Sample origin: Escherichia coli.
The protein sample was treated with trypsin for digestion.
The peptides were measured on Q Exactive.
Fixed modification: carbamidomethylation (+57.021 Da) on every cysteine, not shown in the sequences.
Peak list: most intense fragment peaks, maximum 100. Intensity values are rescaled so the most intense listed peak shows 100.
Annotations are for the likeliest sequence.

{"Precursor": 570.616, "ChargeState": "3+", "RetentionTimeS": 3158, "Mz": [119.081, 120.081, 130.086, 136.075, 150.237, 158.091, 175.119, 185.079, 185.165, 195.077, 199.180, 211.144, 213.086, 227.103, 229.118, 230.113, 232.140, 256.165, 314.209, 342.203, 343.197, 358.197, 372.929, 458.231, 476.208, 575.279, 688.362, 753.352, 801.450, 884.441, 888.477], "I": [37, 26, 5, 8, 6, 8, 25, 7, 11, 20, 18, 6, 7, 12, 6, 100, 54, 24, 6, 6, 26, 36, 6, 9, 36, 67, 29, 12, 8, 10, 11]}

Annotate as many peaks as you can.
[(120.081, "F immonium"), (158.091, "y1-NH3"), (175.119, "y1"), (213.086, "b2-NH3"), (229.118, "VE internal"), (230.113, "b2"), (232.140, "y2"), (314.209, "SLL internal"), (342.203, "LVE internal"), (476.208, "y4"), (575.279, "y5"), (688.362, "y6"), (801.450, "y7"), (888.477, "y8")]

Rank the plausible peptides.
TQFTGDTASLLVEN[Deamidated]GR (firm, 99%)

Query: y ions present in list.
y1, y2, y4, y5, y6, y7 and y8.

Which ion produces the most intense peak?
m/z 230.113 = b2; the first 2 residues (TQ), charge 1+.